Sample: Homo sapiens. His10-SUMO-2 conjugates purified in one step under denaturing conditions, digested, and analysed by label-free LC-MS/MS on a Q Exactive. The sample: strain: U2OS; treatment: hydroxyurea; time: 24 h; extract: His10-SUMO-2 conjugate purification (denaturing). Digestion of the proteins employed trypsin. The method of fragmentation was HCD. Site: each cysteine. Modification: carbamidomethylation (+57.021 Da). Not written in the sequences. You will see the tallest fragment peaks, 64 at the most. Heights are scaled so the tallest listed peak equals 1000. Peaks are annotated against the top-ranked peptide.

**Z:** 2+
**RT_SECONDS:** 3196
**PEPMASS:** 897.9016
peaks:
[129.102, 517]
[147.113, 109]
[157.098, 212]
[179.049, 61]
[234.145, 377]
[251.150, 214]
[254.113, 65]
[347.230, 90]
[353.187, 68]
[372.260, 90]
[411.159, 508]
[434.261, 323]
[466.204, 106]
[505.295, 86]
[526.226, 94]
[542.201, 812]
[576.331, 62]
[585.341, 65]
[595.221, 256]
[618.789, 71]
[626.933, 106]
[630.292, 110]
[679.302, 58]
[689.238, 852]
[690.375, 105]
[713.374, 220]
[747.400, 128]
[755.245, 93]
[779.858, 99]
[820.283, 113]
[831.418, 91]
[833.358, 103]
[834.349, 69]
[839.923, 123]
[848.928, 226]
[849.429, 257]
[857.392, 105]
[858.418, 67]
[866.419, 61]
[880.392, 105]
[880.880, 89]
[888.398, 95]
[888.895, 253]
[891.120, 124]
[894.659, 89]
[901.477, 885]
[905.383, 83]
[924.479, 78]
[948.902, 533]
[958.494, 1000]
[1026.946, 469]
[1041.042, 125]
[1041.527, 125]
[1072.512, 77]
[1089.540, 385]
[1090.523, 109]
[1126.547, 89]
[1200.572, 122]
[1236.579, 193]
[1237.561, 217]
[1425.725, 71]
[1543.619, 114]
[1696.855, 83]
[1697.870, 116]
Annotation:
m/z 147.113: y1 +K
m/z 234.145: y2 +S
m/z 347.230: y3 +L
m/z 434.261: y4 +S
m/z 505.295: y5 +A
m/z 576.331: y6 +A
m/z 690.375: y8 +GG
m/z 747.400: y9 +G
m/z 901.477: y11 +PG
m/z 958.494: y12 +G
m/z 1089.540: y13 +M
m/z 1236.579: y14 +M[Oxidation]
m/z 618.789: y14²⁺
m/z 129.102: y1-H2O
m/z 1072.512: y13-NH3
m/z 411.159: b5-NH3
m/z 542.201: b6-NH3
m/z 689.238: b7-NH3
m/z 820.283: b8-NH3
m/z 1543.619: b18-H2O
m/z 888.895: parent-H2O²⁺
Peptide call: QQGGGMM[Oxidation]MGPGGGGAASLSK (0.99)
PTMs: oxidation on M7
Formula: C70H119N23O26S3
Protein: AT-rich interactive domain-containing protein 1B (ARID1B, Q8NFD5)
Position in protein: 456-475
Organism: Homo sapiens
Order taken from the database: Q1-M6, P10-G11